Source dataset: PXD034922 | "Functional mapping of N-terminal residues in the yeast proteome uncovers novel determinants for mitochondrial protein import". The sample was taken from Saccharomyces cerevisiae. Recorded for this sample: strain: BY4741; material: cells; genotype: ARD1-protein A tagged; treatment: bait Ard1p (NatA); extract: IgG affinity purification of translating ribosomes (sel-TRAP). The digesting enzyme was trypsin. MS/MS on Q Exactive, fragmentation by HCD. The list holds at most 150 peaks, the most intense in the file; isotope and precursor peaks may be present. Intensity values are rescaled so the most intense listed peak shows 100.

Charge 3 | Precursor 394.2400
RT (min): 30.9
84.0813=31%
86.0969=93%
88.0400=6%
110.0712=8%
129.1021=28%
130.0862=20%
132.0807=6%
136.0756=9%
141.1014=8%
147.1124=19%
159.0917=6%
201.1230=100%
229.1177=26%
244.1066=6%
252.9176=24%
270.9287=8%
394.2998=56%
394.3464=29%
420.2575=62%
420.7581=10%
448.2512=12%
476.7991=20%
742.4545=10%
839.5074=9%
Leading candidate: DILPQRPTLK (fairly confident, 90%)
Modifications: none
Elemental formula: C53H93N15O15
Calculated monoisotopic mass: 1179.6976 Da
Explained intensity: 71%
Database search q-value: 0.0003
From protein: Pre-mRNA-splicing factor ATP-dependent RNA helicase-like protein PRP2 (PRP2, P20095)
Location: 364-373
Neutral mass: 1179.698 Da
Residues the ladder does not order: D1-I2, Q5-L9
Ions assigned:
- 84.0813: immonium K-17
- 86.0969: immonium L/I
- 88.0400: a1
- 129.1021: y1-18
- 130.0862: y1-17
- 147.1124: y1
- 201.1230: a2
- 229.1177: b2
- 420.2575: y7(2+)
- 420.7581: y7(2+) M+1
- 476.7991: y8(2+)
- 742.4545: y6
- 839.5074: y7